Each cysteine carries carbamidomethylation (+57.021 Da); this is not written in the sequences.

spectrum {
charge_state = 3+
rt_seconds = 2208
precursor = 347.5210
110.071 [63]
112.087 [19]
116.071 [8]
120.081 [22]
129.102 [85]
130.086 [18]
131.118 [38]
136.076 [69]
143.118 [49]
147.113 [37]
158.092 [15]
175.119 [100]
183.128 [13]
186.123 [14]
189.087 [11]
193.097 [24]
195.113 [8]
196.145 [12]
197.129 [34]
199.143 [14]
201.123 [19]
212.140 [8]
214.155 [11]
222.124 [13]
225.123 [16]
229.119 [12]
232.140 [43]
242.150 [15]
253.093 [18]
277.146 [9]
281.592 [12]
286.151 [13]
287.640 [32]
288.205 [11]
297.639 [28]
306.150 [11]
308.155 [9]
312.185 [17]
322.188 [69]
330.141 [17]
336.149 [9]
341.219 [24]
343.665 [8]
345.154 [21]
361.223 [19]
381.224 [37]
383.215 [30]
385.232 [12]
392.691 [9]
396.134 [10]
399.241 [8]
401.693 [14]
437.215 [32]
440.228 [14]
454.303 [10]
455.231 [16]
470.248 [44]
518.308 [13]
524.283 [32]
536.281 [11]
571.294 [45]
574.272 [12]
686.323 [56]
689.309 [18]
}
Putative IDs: {"LQLDTSAHR": "very high"}
Molecular formula: C43H73N15O15
Monoisotopic mass: 1039.5411 Da
Share of listed intensity explained: 30%
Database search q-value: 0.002
Observed mass: 1039.541 Da
Termini: one end was not made by the enzyme
Order not fixed by the main ion series: L1-Q2, A7-H8
Fragment assignments: imm(H) 110.07 | imm(R-NH3) 112.09 | y1-NH3 158.09 | y1 175.12 | a2 214.16 | b2-NH3 225.12 | b2 242.15 | y5-H2O++ 277.15 | y5++ 286.15 | y6++ 343.67 | y3 383.22 | y8-H2O++ 455.23 | y4 470.25 | y5 571.29 | y6 686.32

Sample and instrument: Sample species: Bombyx mori. Recorded for this sample: material: whole animal; time: egg, freshly laid (white); stage: egg. Peptides were produced with trypsin as the protease. The mass spectrometer used was Orbitrap Exploris 480, with HCD as the fragmentation method.